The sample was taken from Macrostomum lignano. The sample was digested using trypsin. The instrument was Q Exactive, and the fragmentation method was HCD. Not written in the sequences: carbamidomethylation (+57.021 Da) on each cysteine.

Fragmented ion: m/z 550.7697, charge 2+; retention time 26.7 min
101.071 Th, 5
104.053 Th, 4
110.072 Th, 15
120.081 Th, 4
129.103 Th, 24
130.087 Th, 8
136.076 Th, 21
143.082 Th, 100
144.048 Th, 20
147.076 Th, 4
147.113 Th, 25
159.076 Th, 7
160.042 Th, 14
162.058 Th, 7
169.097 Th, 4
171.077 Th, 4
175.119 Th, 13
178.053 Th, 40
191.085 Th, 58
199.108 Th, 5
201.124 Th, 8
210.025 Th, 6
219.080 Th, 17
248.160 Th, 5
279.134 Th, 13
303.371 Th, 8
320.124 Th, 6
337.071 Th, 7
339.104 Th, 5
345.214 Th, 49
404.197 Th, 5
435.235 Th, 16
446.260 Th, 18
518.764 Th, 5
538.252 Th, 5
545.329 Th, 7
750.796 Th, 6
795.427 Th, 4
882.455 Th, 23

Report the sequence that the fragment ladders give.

A neutral mass of 1099.525 Da follows from the precursor at m/z 550.7697 with charge 2+.

We read the y series from the C-terminus, starting from water plus a proton (19.018):
y1 147.113: +128.095 = K
y2 248.160: +101.047 = T
y3 345.214: +97.054 = P
y4 446.260: +101.046 = T
y5 545.329: +99.069 = V
y7 795.427: +250.098 = a mass that would fit S + Y
y8 882.455: +87.028 = S
From the final y ion to the full peptide (MH+): 218.08 = a mass that would fit A + M(+15.99), or M + S

Result: (218.08 Da)S(250.098 Da)VTPTK, incomplete where a mass is shown.

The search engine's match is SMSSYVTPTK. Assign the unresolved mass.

SM accounts for the 218.08 gap (calc. 218.073).
SY accounts for the 250.098 gap (calc. 250.095).
The peptide's calculated mass is 1099.522 Da.

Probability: 0.99
Annotation:
- a(2), 191.085
- y(3), 345.214
- y(1), 147.113
- y(1)-H2O, 129.103
- y(8), 882.455
- immonium Y, 136.076
- y(4), 446.260
- b(2), 219.080
- VT internal, 201.124
- y(1)-NH3, 130.087
- y(5), 545.329
- y(2), 248.160
- TP internal, 199.108
- y(7), 795.427
- immonium M, 104.053